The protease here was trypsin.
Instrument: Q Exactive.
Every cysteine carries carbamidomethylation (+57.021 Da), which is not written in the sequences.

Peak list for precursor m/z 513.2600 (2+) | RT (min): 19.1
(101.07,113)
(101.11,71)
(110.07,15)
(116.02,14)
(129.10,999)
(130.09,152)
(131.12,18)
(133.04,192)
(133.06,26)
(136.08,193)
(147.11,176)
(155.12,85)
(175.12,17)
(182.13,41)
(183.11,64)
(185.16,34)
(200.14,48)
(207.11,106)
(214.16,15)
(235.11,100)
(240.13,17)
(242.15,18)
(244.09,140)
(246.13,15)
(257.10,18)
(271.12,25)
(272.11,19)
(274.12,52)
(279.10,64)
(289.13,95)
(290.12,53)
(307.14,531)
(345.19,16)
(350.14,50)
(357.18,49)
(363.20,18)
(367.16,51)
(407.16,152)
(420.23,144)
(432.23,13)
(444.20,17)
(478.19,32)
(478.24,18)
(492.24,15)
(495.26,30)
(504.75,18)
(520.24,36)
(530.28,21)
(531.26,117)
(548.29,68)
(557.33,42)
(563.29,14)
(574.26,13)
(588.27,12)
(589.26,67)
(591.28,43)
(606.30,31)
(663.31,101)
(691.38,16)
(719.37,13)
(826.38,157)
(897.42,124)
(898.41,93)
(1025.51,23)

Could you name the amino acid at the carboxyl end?
It is lysine (K).

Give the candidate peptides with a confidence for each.
1) KAYDQLCK (firm)

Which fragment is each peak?
ion	m/z
Q immonium	101.07
a1	101.11
y1-H2O	129.10
y1-NH3	130.09
C(cam) immonium	133.04
Y immonium	136.08
y1	147.11
b2-H2O	182.13
b2-NH3	183.11
b2	200.14
int. AY-CO	207.11
int. QL-CO	214.16
int. AY	235.11
int. QL	242.15
int. DQ	244.09
int. LC-CO	246.13
int. LC	274.12
int. YD	279.10
y2-H2O	289.13
y2-NH3	290.12
y2	307.14
b3-H2O	345.19
int. AYD	350.14
int. DQL	357.18
b3	363.20
int. YDQ	407.16
y3	420.23
prec-NH3(2+)	504.75
int. YDQL	520.24
y4-H2O	530.28
y4-NH3	531.26
y4	548.29
b5-H2O	588.27
b5-NH3	589.26
b5	606.30
y5	663.31
a6	691.38
b6	719.37
y6	826.38
y7	897.42
prec	1025.51

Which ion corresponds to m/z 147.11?
The peak at m/z 147.11 is the ion y1, which here means the last residue (K), charge 1+.

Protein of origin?
Pyruvate, phosphate dikinase (HMPREF9195_01459, A0AA87NQM2, Treponema medium), residues 315 to 322.

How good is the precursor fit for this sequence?
Using the theoretical m/z of 513.2579, one obtains an error of +4.2 ppm.

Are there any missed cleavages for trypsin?
The number of missed sites is 1: after K1.